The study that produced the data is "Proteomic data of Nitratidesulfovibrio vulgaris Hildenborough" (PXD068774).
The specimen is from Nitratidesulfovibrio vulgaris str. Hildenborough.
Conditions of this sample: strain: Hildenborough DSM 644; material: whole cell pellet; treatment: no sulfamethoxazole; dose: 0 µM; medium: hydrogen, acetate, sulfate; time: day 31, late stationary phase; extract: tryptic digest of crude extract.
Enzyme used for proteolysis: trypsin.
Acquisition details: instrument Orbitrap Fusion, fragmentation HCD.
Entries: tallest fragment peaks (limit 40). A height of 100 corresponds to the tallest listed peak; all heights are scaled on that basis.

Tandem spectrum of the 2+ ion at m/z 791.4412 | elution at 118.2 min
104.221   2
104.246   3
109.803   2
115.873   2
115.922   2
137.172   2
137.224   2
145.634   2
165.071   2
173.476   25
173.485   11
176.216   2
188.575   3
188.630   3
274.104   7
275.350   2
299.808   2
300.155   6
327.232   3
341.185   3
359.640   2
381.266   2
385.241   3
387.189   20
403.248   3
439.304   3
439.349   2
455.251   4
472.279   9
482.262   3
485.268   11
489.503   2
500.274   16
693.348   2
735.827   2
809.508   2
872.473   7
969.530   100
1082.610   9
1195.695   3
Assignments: 872.473 = y8; 969.530 = y9; 485.268 = y9^2+; 1082.610 = y10; 1195.695 = y11; 387.189 = b4; 500.274 = b5; 482.262 = b5-18; 472.279 = a5; 274.104 = internal SGE; 300.155 = internal GEL
Ranking:
  ISGELLPGVFHVSAR (0.90)
Formula: C72H116N20O20 | Calculated monoisotopic mass: 1580.8675 Da | Precursor mass error: +0.2 ppm | Explained intensity: 65% | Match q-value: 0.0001 | Protein: Pyruvate:ferredoxin oxidoreductase (poR, Q726T1)